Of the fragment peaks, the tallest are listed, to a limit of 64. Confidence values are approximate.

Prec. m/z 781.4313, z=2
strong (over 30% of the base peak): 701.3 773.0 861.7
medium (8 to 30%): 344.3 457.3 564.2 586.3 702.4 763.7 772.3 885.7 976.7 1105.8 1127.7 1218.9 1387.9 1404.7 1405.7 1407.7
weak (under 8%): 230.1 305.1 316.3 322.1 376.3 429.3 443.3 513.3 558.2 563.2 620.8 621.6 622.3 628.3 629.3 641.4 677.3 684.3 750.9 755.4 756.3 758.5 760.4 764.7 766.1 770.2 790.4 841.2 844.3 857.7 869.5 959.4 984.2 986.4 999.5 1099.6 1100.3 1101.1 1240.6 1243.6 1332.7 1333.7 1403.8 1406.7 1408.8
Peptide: (tmt)-NIEDALNQLFR
Estimated probability: 99%
Formula: C66[13C]4H113N18[15N]O21
Calculated mass: 1560.8463 Da
Precursor error: +1.1 ppm
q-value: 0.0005
Protein: Mucin-16 (MUC16, Q8WXI7)
Position in protein: 14352-14362
Measured neutral mass: 1560.848 Da
Peak assignments:
ion	m/z
a1	316.3
y2	322.1
b1	344.3
a2	429.3
b2	457.3
b3	586.3
y5	677.3
b4-NH3	684.3
b4	701.3
b4 isotope	702.4
b5-NH3	755.4
y6	790.4
a6	857.7
y7	861.7
b6	885.7
y8	976.7
b7	999.5
y9	1105.8
b8	1127.7
y10	1218.9
b9	1240.6
b10	1387.9

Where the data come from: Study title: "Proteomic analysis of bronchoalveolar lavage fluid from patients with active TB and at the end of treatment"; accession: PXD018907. The material is from Homo sapiens. The peptides come from proteins digested with trypsin. Fragmentation: CID; instrument: Orbitrap Fusion Lumos. Expect fragment mass errors of up to 0.5 m/z.